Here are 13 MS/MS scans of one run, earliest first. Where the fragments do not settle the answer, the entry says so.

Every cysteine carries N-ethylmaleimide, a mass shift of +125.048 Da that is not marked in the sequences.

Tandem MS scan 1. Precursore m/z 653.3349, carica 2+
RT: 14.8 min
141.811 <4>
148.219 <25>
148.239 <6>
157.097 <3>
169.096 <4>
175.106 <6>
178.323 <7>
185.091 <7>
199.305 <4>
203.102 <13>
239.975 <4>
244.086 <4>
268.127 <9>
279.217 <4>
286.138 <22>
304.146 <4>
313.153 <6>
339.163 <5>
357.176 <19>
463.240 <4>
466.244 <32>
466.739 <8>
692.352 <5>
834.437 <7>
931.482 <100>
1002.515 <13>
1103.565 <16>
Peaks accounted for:
169.096	int(AP)
175.106	a2
185.091	b2-H2O
203.102	b2
286.138	b3-H2O
304.146	b3
357.176	b4-H2O
466.244	y10(2+)
692.352	y7
834.437	y9
931.482	y10
1002.515	y11
1103.565	y12
First choice: TTTAPAAQTGTASK
Estimated probability: 90%
Protein match: UTP--glucose-1-phosphate uridylyltransferase (RHTO0S_02e00452g, A0A061AFK2) | Measured neutral mass: 1304.655 Da | Termini: one end was not made by the enzyme | Order not fixed by the main ion series: Q8-K14

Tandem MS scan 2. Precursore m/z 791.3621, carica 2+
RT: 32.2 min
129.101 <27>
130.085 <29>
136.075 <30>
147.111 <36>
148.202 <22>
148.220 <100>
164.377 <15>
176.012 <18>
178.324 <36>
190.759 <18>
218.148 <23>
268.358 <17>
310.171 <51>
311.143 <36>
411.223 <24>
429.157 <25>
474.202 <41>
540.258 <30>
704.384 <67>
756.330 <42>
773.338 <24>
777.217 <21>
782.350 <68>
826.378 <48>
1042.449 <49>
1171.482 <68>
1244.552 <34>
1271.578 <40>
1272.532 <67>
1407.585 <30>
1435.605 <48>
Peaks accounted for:
129.101	y1-H2O
130.085	y1-NH3
136.075	imm(Y)
147.111	y1
310.171	y2
311.143	b3
411.223	y3
540.258	y4
756.330	y6
782.350	p-H2O(2+)
826.378	b8
1042.449	b10
1171.482	b11
1271.578	y11
1272.532	b12
1435.605	b13
First choice: N[Ammonia-loss]GRPSSMISEETYK
Estimated probability: 40%
Measured neutral mass: 1580.710 Da

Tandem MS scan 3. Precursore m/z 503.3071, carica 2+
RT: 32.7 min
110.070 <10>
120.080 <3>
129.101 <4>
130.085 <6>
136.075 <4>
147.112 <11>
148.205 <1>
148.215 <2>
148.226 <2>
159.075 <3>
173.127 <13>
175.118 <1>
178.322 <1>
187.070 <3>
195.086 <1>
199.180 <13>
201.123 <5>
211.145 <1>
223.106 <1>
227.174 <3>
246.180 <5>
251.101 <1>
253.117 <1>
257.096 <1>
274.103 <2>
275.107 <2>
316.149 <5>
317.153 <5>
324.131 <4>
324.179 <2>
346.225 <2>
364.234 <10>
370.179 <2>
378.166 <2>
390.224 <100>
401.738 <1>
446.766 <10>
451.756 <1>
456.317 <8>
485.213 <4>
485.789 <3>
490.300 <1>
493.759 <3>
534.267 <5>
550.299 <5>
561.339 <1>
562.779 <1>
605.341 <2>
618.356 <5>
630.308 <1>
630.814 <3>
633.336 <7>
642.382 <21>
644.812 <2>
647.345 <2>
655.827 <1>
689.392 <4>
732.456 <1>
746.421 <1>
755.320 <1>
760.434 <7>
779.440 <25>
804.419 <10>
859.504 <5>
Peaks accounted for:
110.070	imm(H)
129.101	y1-H2O
130.085	y1-NH3
147.112	y1
159.075	int(GE-CO)
187.070	int(GE)
195.086	int(HG)
199.180	a2
211.145	int(PL)
227.174	b2
246.180	y2
324.131	int(HGE)
324.179	b6(2+)
346.225	b3-H2O
364.234	b3
390.224	y7(2+)
446.766	y8(2+)
456.317	y4
550.299	b5
642.382	y6
647.345	b6
760.434	b7
779.440	y7
859.504	b8
First choice: LIHGEPLVK
Estimated probability: 99%
Measured neutral mass: 1004.600 Da | Termini: one end was not made by the enzyme | Order not fixed by the main ion series: G4-E5

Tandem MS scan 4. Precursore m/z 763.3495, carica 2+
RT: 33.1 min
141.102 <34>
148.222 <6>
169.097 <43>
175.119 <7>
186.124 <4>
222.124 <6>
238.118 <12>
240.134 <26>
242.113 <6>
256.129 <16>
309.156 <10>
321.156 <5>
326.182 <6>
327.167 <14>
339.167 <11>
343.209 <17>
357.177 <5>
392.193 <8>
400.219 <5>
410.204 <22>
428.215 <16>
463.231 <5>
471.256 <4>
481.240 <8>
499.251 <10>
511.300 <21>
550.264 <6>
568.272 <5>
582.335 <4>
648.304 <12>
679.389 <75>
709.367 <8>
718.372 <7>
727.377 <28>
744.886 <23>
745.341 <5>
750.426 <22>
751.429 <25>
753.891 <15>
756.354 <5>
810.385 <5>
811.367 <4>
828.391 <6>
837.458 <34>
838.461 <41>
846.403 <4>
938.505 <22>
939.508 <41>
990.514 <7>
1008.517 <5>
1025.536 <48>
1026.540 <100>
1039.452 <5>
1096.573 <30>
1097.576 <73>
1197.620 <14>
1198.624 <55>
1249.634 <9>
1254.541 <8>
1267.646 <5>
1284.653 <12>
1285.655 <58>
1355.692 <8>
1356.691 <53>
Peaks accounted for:
186.124	y2-H2O
648.304	y6
811.367	y7
1039.452	y9
1254.541	y11
First choice: SAISQNNYPESMGK
Estimated probability: 60%
Measured neutral mass: 1524.684 Da

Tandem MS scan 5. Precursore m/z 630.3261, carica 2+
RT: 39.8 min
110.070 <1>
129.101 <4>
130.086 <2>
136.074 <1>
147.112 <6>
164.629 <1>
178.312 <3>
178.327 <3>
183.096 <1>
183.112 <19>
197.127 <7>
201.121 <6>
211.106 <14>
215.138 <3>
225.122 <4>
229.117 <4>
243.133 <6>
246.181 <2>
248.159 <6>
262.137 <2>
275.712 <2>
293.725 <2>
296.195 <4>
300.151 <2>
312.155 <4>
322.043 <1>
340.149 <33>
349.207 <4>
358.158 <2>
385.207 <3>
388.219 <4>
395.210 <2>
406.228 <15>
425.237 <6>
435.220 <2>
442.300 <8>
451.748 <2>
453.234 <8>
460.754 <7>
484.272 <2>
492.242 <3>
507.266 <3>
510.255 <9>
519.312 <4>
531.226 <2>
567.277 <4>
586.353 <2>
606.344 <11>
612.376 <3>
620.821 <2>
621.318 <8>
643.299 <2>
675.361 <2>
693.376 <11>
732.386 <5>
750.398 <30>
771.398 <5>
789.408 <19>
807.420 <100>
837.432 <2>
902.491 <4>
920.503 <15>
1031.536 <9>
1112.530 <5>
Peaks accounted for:
129.101	y1-H2O
130.086	y1-NH3
147.112	y1
197.127	int(E[Dehydrated]L-CO)
201.121	a2
211.106	b2-H2O
225.122	int(E[Dehydrated]L)
229.117	b2
248.159	y2
312.155	a3
340.149	b3
349.207	y3
388.219	y4-H2O
395.210	y9-H2O(2+)
406.228	y4
425.237	a4
435.220	b4-H2O
451.748	y10-H2O(2+)
453.234	b4
460.754	y10(2+)
492.242	b5-H2O
507.266	y11-H2O(2+)
510.255	b5
519.312	y5
567.277	b6
606.344	y6
621.318	p-H2O(2+)
675.361	y7-H2O
693.376	y7
732.386	y8-H2O
750.398	y8
789.408	y9-H2O
807.420	y9
902.491	y10-H2O
920.503	y10
1031.536	y11
First choice: EVE[Dehydrated]LGGSSIGTTK
Estimated probability: 85%
Measured neutral mass: 1258.638 Da | Order not fixed by the main ion series: E1-V2

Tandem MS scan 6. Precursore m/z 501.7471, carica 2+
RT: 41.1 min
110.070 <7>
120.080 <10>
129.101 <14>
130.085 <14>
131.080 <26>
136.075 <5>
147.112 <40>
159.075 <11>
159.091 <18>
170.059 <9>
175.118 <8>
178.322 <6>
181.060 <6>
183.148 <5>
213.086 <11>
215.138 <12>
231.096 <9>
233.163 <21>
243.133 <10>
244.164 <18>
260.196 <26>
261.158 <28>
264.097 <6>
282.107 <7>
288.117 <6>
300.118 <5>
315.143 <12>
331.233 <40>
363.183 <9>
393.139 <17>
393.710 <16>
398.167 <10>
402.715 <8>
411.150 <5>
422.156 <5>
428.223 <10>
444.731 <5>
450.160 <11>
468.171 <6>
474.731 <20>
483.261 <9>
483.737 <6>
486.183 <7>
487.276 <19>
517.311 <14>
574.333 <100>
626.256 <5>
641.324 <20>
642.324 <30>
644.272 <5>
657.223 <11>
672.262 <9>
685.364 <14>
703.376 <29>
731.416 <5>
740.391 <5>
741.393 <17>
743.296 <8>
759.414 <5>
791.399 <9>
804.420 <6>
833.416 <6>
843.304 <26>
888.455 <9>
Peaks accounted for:
129.101	y1-H2O
130.085	y1-NH3
147.112	y1
159.091	imm(W)
181.060	b2-H2O
213.086	int(TE-H2O)
231.096	int(TE)
260.196	y2
282.107	b3-H2O
288.117	int(TEG)
300.118	b3
315.143	int(GWA)
331.233	y3
393.710	y7-H2O(2+)
402.715	y7(2+)
411.150	b4-H2O
428.223	y8-H2O(2+)
468.171	b5-H2O
486.183	b5
517.311	y4
574.333	y5
672.262	b6
685.364	y6-H2O
703.376	y6
743.296	b7
804.420	y7
First choice: ES[Dehydrated]TEGWALK
Estimated probability: 50%
Also possible: E[Dehydrated]STEGWALK (40%)
Same sequence; the site is what is uncertain.
Measured neutral mass: 1001.480 Da

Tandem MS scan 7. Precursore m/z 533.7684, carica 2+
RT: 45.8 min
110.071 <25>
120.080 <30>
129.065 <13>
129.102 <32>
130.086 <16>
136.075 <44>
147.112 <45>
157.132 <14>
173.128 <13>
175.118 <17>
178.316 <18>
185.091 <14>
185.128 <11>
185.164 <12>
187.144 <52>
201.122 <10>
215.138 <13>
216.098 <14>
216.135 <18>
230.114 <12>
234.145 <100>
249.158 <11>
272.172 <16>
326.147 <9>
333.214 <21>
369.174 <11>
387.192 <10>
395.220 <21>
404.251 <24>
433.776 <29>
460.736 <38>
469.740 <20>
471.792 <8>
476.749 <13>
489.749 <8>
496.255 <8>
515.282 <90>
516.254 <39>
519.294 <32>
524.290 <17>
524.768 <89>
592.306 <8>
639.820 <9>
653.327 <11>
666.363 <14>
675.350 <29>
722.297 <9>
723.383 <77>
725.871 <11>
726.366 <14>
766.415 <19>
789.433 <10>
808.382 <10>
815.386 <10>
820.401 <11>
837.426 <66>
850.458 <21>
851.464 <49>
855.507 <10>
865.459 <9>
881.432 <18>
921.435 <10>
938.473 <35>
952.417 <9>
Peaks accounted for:
120.080	imm(F)
129.065	b2
129.102	y1-H2O
130.086	y1-NH3
147.112	y1
216.098	int(TN)
216.135	y2-H2O
230.114	b3
234.145	y2
326.147	b4-H2O
333.214	y3
460.736	y8-H2O(2+)
469.740	y8(2+)
496.255	y9-H2O(2+)
519.294	y4
524.768	p-H2O(2+)
666.363	y5
723.383	y6
815.386	b8-H2O
820.401	y7-NH3
837.426	y7
938.473	y8
First choice: GATNGFWVSK
Estimated probability: 99%
Measured neutral mass: 1065.522 Da | Termini: one end was not made by the enzyme | Order not fixed by the main ion series: G1-A2

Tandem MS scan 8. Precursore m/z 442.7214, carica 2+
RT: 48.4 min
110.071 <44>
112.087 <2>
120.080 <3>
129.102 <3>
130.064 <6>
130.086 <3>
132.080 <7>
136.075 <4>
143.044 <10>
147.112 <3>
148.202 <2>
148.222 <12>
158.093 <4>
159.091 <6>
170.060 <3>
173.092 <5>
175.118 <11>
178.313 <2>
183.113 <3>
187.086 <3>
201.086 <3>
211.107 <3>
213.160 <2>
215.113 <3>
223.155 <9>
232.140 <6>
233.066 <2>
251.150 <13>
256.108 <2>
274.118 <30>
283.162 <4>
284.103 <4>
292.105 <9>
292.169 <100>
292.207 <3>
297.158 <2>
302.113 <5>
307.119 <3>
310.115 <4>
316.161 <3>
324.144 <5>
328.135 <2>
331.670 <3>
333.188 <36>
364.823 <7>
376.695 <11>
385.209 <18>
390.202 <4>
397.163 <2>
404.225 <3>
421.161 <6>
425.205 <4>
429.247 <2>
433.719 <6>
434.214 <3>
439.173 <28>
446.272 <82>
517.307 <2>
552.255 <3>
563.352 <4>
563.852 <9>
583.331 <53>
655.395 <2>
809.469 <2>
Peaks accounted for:
110.071	imm(H)
112.087	imm(R-NH3)
158.093	y1-NH3
159.091	imm(W)
175.118	y1
215.113	y2-NH3
223.155	int(HL-CO)
232.140	y2
251.150	int(HL)
274.118	a2
283.162	y5-H2O(2+)
284.103	b2-H2O
292.169	y5(2+)
302.113	b2
316.161	y3-NH3
324.144	int(WH)
333.188	y3
376.695	y6-NH3(2+)
385.209	y6(2+)
421.161	b3-H2O
429.247	y4-NH3
433.719	p-H2O(2+)
439.173	b3
446.272	y4
552.255	b4
583.331	y5
First choice: DWHLTGR
Estimated probability: 99%
Measured neutral mass: 883.428 Da | Termini: one end was not made by the enzyme | Order not fixed by the main ion series: none

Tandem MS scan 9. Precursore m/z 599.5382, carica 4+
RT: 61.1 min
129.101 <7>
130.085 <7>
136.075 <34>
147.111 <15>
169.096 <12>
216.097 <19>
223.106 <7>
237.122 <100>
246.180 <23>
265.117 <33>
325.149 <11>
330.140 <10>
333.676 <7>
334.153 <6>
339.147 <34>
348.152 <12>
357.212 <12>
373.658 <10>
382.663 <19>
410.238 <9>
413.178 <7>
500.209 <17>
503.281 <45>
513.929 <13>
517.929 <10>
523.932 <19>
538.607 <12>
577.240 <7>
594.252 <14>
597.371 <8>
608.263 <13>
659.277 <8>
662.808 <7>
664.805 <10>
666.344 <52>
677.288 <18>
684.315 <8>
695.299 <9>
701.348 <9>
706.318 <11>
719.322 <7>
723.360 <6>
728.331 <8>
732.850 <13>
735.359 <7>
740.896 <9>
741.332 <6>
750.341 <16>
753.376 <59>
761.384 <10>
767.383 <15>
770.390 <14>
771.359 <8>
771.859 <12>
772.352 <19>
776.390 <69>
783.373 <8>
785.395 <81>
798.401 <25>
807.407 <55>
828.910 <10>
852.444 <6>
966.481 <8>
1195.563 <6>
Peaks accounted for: -
First choice: no confident match
Measured neutral mass: 2394.124 Da

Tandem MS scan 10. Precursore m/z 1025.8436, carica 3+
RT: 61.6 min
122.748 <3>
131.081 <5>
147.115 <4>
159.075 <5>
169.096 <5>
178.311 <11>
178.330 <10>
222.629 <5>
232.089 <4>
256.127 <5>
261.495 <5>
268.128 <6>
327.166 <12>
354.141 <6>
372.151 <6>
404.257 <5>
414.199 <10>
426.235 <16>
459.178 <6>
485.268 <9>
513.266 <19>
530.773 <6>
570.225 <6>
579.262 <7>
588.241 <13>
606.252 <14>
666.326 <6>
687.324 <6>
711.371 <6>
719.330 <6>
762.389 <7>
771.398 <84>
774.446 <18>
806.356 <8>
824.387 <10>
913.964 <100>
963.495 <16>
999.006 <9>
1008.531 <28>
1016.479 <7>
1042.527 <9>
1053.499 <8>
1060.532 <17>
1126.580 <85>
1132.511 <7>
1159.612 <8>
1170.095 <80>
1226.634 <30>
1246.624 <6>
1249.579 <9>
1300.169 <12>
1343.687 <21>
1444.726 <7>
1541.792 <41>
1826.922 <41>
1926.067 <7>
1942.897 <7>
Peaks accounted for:
131.081	a2
147.115	y1
159.075	b2
169.096	int(PA)
256.127	int(SPA)
327.166	int(PASA)
372.151	b5-H2O
404.257	y3
426.235	int(PASAV)
459.178	b6-H2O
530.773	y11(2+)
606.252	b7-H2O
719.330	b8-H2O
762.389	y16-H2O(2+)
771.398	y16(2+)
774.446	y7
806.356	b9-H2O
824.387	b9
913.964	y19(2+)
963.495	y20(2+)
999.006	y21(2+)
1042.527	y22(2+)
1060.532	y11
1126.580	y24(2+)
1132.511	b13-H2O
1159.612	y12
1170.095	y25(2+)
1226.634	y26(2+)
1246.624	y13
1300.169	y27(2+)
1343.687	y28(2+)
1444.726	y15
1541.792	y16
1826.922	y19
First choice: SASGSSFISPASAVPSTPPTSVGGGDGLAETRK
Estimated probability: 99%
Measured neutral mass: 3074.509 Da | Termini: one end was not made by the enzyme | Order not fixed by the main ion series: S1-A2, S3-S5, P10-A11, P15-T17, P19-T20, G23-D26, G27-E30, T31-R32

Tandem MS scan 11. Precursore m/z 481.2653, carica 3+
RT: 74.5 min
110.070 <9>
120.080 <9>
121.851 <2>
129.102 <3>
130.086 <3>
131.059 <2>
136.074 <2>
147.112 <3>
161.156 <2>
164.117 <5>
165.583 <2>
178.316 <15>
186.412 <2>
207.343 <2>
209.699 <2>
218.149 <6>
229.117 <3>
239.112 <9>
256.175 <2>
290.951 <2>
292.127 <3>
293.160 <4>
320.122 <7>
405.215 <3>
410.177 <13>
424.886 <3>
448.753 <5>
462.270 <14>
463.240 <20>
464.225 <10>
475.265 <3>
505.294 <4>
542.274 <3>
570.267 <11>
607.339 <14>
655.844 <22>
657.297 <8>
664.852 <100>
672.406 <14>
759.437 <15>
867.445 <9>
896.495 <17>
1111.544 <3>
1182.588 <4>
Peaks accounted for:
110.070	imm(H)
120.080	imm(F)
129.102	y1-H2O
130.086	y1-NH3
147.112	y1
218.149	y2
229.117	b2
320.122	int(N[Deamidated]GF)
448.753	y8(2+)
462.270	y4
475.265	p-H2O(3+)
505.294	y9(2+)
607.339	y11(2+)
655.844	y12-H2O(2+)
664.852	y12(2+)
672.406	y6
759.437	y7
896.495	y8
First choice: IN[Deamidated]GFLHSPIPFAK
Estimated probability: 50%
Also possible: IN[Deamidated]GFLHSPLPFAK (50%)
The sequence fits with Ile and with Leu.
Measured neutral mass: 1440.774 Da

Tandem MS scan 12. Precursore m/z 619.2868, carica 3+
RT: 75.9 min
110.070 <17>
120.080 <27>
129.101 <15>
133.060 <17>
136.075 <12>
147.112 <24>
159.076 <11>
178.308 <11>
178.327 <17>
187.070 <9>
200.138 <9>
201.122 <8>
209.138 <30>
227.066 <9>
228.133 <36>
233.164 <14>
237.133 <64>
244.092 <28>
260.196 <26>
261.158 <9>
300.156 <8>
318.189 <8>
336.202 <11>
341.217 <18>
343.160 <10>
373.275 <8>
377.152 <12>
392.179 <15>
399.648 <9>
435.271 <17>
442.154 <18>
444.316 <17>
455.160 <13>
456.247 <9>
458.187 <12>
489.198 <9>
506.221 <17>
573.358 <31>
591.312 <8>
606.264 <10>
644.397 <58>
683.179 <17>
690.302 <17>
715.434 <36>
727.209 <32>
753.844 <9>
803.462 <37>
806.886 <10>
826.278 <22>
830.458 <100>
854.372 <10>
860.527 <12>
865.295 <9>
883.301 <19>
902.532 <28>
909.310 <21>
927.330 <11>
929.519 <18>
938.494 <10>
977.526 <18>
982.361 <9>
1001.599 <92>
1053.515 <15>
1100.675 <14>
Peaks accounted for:
129.101	y1-H2O
147.112	y1
227.066	b2-NH3
244.092	b2
260.196	y2
343.160	int(AAEA)
373.275	y3
442.154	b4-H2O
444.316	y4
573.358	y5
644.397	y6
715.434	y7
727.209	b6
806.886	y15(2+)
826.278	b7
830.458	y8
909.310	b8-H2O
927.330	b8
929.519	y9
First choice: DQTDDQVTVDAAEAILK with an aluminium ion in place of three protons (+23.958 Da) (unlocalised)
Estimated probability: 90%
Measured neutral mass: 1854.839 Da

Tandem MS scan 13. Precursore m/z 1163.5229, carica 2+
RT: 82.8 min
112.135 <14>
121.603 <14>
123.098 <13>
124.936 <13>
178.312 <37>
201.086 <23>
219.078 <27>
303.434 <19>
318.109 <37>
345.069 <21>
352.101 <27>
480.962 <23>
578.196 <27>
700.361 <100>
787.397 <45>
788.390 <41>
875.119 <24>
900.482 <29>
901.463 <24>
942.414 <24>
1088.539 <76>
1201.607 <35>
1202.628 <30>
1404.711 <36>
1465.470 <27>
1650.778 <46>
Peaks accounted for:
318.109	b3
700.361	y6
787.397	y7
900.482	y8
1088.539	y10
1201.607	y11
First choice: AMDM[Oxidation]EVCTTLGMLSPEQAQK picked at isotope +2
Estimated probability: 65%
Also possible: AM[Oxidation]DMEVCTTLGMLSPEQAQK picked at isotope +2 (25%)
Same sequence; the site is what is uncertain.
Measured neutral mass: 2325.031 Da (M+2 peak)

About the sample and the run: The study covers Yarrowia lipolytica and Rhodotorula toruloides. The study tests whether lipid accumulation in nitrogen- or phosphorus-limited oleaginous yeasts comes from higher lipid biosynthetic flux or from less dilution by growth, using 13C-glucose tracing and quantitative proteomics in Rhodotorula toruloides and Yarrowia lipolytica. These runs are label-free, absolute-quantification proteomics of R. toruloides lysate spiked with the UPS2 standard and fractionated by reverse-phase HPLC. Digest: trypsin. Spectra were acquired by HCD fragmentation.